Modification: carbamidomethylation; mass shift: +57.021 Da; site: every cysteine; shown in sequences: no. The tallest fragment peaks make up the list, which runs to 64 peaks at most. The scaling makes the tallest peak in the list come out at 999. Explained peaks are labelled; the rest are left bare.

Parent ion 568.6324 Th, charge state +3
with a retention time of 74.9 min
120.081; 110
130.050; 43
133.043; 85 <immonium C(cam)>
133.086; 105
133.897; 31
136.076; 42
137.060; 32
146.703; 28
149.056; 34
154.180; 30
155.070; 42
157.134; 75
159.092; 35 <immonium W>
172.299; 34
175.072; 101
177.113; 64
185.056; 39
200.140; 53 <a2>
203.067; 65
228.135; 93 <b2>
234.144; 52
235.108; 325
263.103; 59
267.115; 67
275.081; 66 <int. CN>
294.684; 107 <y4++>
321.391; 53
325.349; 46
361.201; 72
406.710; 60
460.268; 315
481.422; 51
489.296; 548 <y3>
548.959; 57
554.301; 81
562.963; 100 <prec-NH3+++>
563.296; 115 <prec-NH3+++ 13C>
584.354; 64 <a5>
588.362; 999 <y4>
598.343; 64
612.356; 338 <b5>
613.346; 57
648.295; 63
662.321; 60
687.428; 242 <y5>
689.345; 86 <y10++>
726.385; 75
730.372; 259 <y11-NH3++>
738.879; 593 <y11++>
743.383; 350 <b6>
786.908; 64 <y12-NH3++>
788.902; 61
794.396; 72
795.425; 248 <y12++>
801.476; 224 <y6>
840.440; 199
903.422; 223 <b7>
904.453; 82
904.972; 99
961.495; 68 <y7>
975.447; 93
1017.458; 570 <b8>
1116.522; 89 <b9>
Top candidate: [+43.0058]-AIVREMCNVVWRK (very strong)
PTMs: carbamylation on the N-terminus
Elemental formula: C73H122N24O19S2
Calculated monoisotopic mass: 1702.8760 Da
Protein: Coiled-coil domain-containing protein 85C (CCDC85C, A6NKD9)
Residues: 383-395
Order not fixed by the main ion series: R4-E5, W11-K13

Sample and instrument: organism=Homo sapiens. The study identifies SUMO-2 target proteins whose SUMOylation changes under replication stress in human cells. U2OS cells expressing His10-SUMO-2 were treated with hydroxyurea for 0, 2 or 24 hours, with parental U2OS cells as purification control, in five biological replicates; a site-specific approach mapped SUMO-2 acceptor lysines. The peptides result from digestion with trypsin. Fragmented using HCD.